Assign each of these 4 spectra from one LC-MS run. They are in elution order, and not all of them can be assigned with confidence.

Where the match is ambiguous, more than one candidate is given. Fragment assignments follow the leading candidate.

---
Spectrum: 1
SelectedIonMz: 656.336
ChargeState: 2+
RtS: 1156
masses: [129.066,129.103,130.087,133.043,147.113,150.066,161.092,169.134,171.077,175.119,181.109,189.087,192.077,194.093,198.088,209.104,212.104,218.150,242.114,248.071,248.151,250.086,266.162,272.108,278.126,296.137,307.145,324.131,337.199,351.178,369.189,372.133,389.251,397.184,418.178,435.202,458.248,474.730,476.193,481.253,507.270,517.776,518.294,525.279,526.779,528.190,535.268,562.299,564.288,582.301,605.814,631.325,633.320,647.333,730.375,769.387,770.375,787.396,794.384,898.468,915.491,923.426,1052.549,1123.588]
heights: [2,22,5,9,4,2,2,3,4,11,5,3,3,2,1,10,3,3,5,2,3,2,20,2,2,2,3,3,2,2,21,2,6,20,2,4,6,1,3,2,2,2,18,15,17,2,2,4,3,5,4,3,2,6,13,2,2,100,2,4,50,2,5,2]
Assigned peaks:
y7	787.396
y8	915.491
a4	369.189
int. HK	266.162
b4	397.184
y4	518.294
y9++	526.779
b5	525.279
y6	730.375
y1	175.119
int. AH	209.104
precursor-H2O++	647.333
y8++	458.248
y3	389.251
b3-H2O	242.114
int. AH-CO	181.109
y9	1052.549
b6	582.301
y11++	605.814
y8-NH3	898.468
y10++	562.299
b2-H2O	171.077
b6-H2O	564.288
b2	189.087
y7-H2O	769.387
int. AHK	337.199
y10	1123.588
y5	633.320
b5-H2O	507.270
b8	794.384
int. SAH	296.137
y9-H2O++	517.776
y7-NH3	770.375
b9	923.426
a2	161.092
int. SAH-H2O	278.126
Best hit: TSAHKGPDETLR (99%)
Modified residues: none | Backbone bonds with an ion: 10 of 11 | Species: Homo sapiens | Precursor neutral mass: 1310.657 Da | Residues whose order the peaks leave open: T10-L11

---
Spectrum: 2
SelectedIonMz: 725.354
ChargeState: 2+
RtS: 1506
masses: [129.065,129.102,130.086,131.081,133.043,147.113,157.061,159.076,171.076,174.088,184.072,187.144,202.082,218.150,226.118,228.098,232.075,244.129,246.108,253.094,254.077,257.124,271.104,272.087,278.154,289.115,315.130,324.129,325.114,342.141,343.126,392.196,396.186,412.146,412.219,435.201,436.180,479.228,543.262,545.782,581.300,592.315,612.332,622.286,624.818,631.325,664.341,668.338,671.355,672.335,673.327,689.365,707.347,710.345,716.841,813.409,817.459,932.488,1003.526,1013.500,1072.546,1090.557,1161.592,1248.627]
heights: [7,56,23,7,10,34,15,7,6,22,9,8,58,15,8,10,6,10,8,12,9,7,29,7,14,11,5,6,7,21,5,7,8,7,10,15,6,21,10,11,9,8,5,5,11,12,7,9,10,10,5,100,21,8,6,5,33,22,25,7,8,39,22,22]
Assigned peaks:
y6	689.365
b2	202.082
y1-H2O	129.102
y10	1090.557
y1	147.113
y7	817.459
b3-H2O	271.104
y9	1003.526
y1-NH3	130.086
y8	932.488
y12	1248.627
y11	1161.592
a2	174.088
y4	479.228
b4-H2O	342.141
y2	278.154
b3	289.115
y12++	624.818
y10++	545.782
y6-H2O	671.355
int. PLSNM	543.262
int. ADKP	412.219
int. SSA-H2O	228.098
y6-NH3	672.335
int. DK	244.129
b2-H2O	184.072
y11++	581.300
y13++	668.338
int. SSA	246.108
y10-H2O	1072.546
y5	592.315
y3	392.196
int. SA-CO	131.081
int. SA	159.076
b3-NH3	272.087
precursor-NH3++	716.841
b4-NH3	343.126
Best hit: NSSASADKPLSNMK (99%)
Modified residues: none | Backbone bonds with an ion: 13 of 13 | Species: Homo sapiens | Precursor neutral mass: 1448.693 Da | Residues whose order the peaks leave open: none

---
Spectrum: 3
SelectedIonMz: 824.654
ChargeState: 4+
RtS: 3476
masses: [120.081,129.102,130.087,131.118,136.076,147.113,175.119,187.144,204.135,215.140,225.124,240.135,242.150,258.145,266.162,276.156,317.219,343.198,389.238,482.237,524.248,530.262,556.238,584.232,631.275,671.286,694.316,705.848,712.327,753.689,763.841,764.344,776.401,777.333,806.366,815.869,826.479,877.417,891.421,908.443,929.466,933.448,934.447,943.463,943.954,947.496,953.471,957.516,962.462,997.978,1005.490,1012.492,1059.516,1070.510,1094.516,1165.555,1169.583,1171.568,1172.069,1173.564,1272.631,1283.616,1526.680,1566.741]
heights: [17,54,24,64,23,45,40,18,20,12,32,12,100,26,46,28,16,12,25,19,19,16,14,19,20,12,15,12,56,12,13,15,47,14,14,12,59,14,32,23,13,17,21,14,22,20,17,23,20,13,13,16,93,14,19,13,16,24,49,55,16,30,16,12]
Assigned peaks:
b2	242.150
y10	1059.516
y11	1173.564
y1-H2O	129.102
y22++ isotope	1172.069
y7	776.401
int. HK	266.162
y1	147.113
b2-NH3	225.124
y8	891.421
y2	276.156
y2-H2O	258.145
y3	389.238
y1-NH3	130.087
y22++	1171.568
imm. Y	136.076
b17-H2O++	934.447
y9	962.462
int. SEHK	482.237
imm. F	120.081
b8	953.471
y10++	530.262
y12	1272.631
b17++	943.463
b3	343.198
b6-NH3	671.286
Best hit: IQTESEHKPPVNGSYFAHVNPADGGC(+57.02)LLEK isolated at M+1 (80%); alternatively IQTESEHKPPVN(+0.98)GSYFAHVNPADGGC(+57.02)LLEK (10%)
Species: Homo sapiens | Precursor neutral mass: 3294.587 Da (M+1 peak)

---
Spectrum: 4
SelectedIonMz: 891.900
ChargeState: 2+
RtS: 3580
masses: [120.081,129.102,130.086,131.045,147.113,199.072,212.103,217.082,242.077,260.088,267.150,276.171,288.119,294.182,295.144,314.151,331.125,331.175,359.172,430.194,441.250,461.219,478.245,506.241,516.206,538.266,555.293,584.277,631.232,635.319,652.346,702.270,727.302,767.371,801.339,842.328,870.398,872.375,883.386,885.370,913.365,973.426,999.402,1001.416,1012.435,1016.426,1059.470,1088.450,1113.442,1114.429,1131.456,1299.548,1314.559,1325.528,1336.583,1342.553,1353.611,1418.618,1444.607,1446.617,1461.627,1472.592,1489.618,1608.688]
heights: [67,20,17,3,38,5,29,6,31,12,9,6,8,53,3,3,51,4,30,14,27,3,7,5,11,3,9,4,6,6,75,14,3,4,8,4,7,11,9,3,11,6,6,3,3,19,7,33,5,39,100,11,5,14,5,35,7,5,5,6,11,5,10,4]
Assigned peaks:
b10	1131.456
y5	652.346
imm. F	120.081
y2	294.182
b3	331.125
b10-NH3	1114.429
y1	147.113
b12	1342.553
b2-H2O	242.077
int. PNF	359.172
int. PN	212.103
y3	441.250
y1-H2O	129.102
b9	1016.426
y1-NH3	130.086
b12-NH3	1325.528
b4	430.194
b2	260.088
int. DRED	516.206
a13	1461.627
b13	1489.618
int. FF-CO	267.150
precursor-NH3++	883.386
y4	555.293
y11	1353.611
y2-H2O	276.171
y5-NH3	635.319
b9-NH3	999.402
b13-NH3	1472.592
y11-NH3	1336.583
int. PNFF	506.241
b10-H2O	1113.442
a12	1314.559
y9++	584.277
y6	767.371
y4-NH3	538.266
int. FF	295.144
b1	131.045
Best hit: (+43.01)-SEAVADREDDPNFFK (99%)
Modified residues: carbamylation on the N-terminus | Backbone bonds with an ion: 11 of 14 | Species: Homo sapiens | Precursor neutral mass: 1781.785 Da | Residues whose order the peaks leave open: A5-D6, R7-D9

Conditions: The sample was prepared from Homo sapiens. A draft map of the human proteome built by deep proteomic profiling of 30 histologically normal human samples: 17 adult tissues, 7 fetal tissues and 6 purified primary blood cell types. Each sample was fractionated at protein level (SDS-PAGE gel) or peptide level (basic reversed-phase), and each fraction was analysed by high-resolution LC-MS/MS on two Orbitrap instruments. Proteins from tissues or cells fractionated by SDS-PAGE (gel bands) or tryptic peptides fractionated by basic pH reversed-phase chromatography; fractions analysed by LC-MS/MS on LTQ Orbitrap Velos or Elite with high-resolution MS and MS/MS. Sample conditions: clinical group: histologically normal; time: fetal; material: liver; extract: basic reversed-phase peptide fractionation; method: basic reversed-phase fractionation, LTQ Orbitrap Elite; fraction: 08. Fragmentation used: HCD.